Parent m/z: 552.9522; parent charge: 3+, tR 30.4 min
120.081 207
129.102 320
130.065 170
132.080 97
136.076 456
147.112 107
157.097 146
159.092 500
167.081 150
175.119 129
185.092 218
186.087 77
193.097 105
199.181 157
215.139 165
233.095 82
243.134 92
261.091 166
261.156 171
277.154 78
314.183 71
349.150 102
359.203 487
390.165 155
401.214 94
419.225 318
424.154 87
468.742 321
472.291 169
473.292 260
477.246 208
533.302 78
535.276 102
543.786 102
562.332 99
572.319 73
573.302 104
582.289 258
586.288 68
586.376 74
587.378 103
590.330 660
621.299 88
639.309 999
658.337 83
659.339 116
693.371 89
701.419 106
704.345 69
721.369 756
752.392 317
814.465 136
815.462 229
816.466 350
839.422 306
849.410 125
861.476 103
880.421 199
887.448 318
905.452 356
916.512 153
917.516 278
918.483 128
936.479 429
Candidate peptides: {"KGQYLMPSIGYGTNK": "confident, 99%"}
Modifications: none
Elemental formula: C74H117N19O22S
Calculated monoisotopic mass: 1655.8341 Da
Cleavages seen: 11 of 14
Protein's organism: Nezara viridula
Measured neutral mass: 1655.835 Da
Order not shown by the fragments: K1-Q3, G12-T13
Ion assignments: 129.102 y1-H2O; 136.076 Imm-Y; 147.112 y1; 157.097 internal PS-CO; 167.081 internal PS-H2O; 185.092 internal PS; 186.087 internal GQ; 261.156 y2; 277.154 internal YL; 314.183 b3; 349.150 internal GQY; 401.214 y4-H2O; 419.225 y4; 468.742 y9++; 477.246 b4; 562.332 a5; 572.319 b5-H2O; 573.302 b5-NH3; 582.289 y5; 590.330 b5; 621.299 y6-H2O; 639.309 y6; 693.371 a6; 704.345 b6-NH3; 721.369 b6; 752.392 y7; 839.422 y8; 887.448 b8-H2O; 905.452 b8; 936.479 y9

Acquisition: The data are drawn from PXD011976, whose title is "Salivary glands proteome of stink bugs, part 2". Sample species: Nezara viridula. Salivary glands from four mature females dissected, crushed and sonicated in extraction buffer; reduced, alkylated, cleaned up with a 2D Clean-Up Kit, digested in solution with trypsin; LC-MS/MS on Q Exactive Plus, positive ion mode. Experimental condition: material: salivary glands; sex and stage: mature female; extract: soluble protein extract, trypsin digest. The digesting enzyme was trypsin. MS/MS acquired on Q Exactive Plus.